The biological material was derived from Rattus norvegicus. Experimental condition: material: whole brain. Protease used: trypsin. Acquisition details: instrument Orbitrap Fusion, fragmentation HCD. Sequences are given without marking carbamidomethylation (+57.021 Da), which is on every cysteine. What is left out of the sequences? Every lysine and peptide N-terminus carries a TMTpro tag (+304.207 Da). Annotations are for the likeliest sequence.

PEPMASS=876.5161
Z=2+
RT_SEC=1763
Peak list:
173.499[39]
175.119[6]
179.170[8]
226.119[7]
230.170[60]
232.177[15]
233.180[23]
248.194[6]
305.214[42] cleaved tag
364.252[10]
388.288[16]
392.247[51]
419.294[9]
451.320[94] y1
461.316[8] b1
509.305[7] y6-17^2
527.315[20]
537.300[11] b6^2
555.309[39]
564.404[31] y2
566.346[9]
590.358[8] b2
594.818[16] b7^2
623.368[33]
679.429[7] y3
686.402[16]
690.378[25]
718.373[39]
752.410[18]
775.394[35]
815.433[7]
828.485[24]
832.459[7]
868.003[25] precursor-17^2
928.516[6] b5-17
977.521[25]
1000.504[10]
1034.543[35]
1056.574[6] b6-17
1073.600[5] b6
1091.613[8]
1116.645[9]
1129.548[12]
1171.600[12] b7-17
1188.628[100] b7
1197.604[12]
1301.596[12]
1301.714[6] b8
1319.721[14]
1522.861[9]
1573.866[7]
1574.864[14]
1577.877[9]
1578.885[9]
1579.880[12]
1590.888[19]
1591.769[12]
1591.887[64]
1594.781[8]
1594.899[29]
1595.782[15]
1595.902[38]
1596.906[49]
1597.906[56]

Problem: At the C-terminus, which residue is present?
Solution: Lysine (K)

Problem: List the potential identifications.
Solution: REQARQDLK (probable, 85%)